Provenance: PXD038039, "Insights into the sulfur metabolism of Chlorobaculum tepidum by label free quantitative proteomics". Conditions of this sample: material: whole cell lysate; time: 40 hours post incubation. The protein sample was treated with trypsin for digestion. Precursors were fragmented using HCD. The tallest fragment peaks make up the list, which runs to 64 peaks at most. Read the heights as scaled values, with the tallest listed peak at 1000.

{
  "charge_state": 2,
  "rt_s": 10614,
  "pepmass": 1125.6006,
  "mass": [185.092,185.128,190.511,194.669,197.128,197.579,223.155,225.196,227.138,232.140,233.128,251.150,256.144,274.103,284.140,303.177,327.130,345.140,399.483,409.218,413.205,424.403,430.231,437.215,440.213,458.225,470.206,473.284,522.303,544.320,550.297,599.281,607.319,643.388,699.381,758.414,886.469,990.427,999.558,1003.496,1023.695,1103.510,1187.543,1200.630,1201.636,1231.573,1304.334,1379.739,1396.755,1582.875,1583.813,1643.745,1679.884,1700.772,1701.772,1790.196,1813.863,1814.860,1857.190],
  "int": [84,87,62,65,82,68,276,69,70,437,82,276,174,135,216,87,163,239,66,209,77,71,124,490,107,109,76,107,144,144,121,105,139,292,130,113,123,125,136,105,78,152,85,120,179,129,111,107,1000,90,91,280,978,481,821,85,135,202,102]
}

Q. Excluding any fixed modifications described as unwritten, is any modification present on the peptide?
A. The answer is no.

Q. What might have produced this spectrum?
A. LSADALPWPVSNLQDVAGLAGR (99%)

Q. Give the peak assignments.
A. y14 1396.755, y16 1679.884, y2 232.140, y7 643.388, internal SADA 345.140, y6 544.320, y10 999.558, internal SAD 274.103, a5 430.231, y9 886.469, y12 1200.630, y8 758.414, b5 458.225, b5-H2O 440.213, y5 473.284, y3 303.177